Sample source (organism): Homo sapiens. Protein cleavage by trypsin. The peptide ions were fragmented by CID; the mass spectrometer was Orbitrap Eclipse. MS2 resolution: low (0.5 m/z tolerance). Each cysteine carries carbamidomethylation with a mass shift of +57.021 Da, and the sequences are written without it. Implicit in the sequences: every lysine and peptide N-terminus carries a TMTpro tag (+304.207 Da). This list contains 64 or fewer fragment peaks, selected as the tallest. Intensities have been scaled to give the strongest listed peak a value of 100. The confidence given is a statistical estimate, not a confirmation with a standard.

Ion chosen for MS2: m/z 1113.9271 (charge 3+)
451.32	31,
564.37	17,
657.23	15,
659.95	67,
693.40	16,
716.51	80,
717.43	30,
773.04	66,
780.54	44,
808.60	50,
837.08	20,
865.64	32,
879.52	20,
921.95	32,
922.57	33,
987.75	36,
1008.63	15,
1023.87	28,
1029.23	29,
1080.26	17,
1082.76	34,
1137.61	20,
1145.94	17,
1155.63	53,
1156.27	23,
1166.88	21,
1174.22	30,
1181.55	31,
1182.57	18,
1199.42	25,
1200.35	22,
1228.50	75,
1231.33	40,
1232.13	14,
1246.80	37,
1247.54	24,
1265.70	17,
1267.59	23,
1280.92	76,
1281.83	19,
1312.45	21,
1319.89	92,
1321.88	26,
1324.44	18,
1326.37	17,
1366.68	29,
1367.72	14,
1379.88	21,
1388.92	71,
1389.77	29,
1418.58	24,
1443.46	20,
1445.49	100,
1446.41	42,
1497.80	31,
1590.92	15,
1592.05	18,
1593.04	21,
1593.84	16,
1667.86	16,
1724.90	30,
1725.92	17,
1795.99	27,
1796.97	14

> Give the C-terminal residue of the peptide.
The residue is lysine (K).

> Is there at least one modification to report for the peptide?
None to report.

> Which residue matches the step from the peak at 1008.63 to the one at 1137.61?
The peaks are 128.98 apart, matching glutamate (E) with residue mass 129.04.

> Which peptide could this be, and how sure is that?
1. SIPDTYAEHLIAGGLMTQEEVSEIK: confident

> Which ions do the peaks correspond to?
mz,ion
451.32,y1 +K
564.37,y2 +I
693.40,y3 +E
780.54,y4 +S
879.52,y5 +V
1008.63,y6 +E
1137.61,y7 +E
1265.70,y8 +Q
1366.68,y9 +T
1497.80,y10 +M
1667.86,y12 +GL
1724.90,y13 +G
1795.99,y14 +A
1080.26,y17^2+ +HLI
1312.45,y21^2+
1418.58,y23^2+ +PD
1181.55,b8
659.95,b9^2+ +H
716.51,b10^2+ +L
773.04,b11^2+ +I
808.60,b12^2+ +A
837.08,b13^2+ +G
865.64,b14^2+ +G
921.95,b15^2+ +L
987.75,b16^2+ +M
1166.88,b19^2+ +TQE
1231.33,b20^2+ +E
1280.92,b21^2+ +V
1324.44,b22^2+ +S
1388.92,b23^2+ +E
1445.49,b24^2+ +I
1029.23,b17-18^2+
1379.88,b23-18^2+
1182.57,b8 isotope
1367.72,y9 isotope
1725.92,y13 isotope
1796.97,y14 isotope